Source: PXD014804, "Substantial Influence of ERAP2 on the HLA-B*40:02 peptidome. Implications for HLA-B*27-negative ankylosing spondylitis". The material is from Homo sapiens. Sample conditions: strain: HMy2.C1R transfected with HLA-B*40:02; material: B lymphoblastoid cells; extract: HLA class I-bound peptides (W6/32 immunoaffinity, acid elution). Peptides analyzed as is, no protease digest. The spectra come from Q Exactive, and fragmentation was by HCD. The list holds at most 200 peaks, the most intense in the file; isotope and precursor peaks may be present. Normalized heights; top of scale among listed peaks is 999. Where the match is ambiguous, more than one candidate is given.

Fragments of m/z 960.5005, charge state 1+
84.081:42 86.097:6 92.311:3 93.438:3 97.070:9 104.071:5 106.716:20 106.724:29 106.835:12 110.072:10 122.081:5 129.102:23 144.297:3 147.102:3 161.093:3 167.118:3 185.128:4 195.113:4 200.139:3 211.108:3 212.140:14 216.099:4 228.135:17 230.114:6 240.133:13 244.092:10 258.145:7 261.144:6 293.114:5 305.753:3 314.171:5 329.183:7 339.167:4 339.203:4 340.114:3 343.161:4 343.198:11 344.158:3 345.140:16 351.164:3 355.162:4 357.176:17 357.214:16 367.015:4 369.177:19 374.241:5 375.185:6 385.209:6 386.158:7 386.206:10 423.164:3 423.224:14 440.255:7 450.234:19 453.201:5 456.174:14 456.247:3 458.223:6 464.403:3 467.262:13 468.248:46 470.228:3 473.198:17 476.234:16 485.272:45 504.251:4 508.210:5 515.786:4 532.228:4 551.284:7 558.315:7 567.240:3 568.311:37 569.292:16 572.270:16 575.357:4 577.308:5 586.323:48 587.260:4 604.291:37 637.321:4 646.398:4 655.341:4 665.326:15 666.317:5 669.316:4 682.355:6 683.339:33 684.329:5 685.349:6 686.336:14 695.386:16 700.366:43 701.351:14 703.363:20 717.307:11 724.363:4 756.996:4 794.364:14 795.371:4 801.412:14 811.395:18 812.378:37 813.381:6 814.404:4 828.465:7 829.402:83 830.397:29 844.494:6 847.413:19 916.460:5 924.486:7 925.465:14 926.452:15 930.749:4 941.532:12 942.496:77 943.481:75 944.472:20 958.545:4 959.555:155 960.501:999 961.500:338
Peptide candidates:
#1 KEVQTNEL (confidence 0.98)
Modifications: none; Chemical formula: C40H69N11O16; Calculated monoisotopic mass: 959.4924 Da; Precursor mass error: +0.9 ppm; Intensity explained: 73%; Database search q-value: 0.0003; Species: Homo sapiens; Neutral mass: 959.493 Da; Residues the ladder does not order: K1-E2
Marked peaks: 960.501 parent, 961.500 parent iso1, 829.402 b7, 942.496 parent-H2O, 943.481 parent-NH3, 586.323 b5, 468.248 b4-NH3, 485.272 b4, 700.366 b6, 84.081 imm(K-NH3), 812.378 b7-NH3, 604.291 y5, 568.311 b5-H2O, 683.339 b6-NH3, 703.363 y6, 811.395 b7-H2O, 228.135 internal-VQ, 473.198 internal-QTNE, 357.176 y3-H2O, 569.292 b5-NH3, 357.214 b3, 476.234 y4, 345.140 internal-TNE, 801.412 a7, 686.336 y6-NH3, 467.262 b4-H2O, 244.092 internal-NE, 329.183 internal-VQT, 258.145 b2, 685.349 y6-H2O, 230.114 internal-QT, 375.185 y3, 86.097 imm(L/I), 458.223 y4-H2O, 682.355 b6-H2O, 813.381 b7-NH3 iso1, 261.144 y2, 216.099 internal-TN, 587.260 y5-NH3, 814.404 y7-H2O, 200.139 internal-VQ-CO, 344.158 internal-QTN